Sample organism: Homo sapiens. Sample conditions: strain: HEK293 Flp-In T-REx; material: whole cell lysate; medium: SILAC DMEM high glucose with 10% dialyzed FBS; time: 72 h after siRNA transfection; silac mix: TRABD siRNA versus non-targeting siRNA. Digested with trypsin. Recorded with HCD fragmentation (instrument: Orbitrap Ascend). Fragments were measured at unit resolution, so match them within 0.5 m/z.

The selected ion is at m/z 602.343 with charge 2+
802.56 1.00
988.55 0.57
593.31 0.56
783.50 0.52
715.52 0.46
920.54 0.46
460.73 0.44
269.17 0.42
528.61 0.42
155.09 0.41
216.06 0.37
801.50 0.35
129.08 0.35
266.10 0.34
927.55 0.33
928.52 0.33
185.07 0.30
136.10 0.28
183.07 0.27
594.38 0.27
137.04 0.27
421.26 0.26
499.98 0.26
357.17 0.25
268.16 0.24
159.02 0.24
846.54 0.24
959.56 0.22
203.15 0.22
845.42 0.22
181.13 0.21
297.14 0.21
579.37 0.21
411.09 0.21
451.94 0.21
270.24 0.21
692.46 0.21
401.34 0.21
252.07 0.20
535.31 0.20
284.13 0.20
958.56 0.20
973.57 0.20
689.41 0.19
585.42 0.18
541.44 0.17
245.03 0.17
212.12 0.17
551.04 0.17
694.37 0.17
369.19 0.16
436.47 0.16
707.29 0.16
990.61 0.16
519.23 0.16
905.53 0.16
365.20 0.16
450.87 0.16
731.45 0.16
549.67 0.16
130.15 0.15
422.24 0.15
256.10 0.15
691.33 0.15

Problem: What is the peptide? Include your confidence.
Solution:
* LGIHSALLDEK(+8.01) (0.99)

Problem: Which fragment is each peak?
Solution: y1 at 155.09, y7 at 783.50, y8 at 920.54, b4 at 421.26, b6 at 579.37, b7 at 692.46, y2 or b3 at 284.13, y8++ or b9++ at 460.73, precursor-H2O++ at 593.31

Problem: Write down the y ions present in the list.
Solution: y1, y7 and y8.

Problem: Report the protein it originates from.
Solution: Glutaredoxin-related protein 5, mitochondrial (GLRX5, Q86SX6), residues 141 to 151.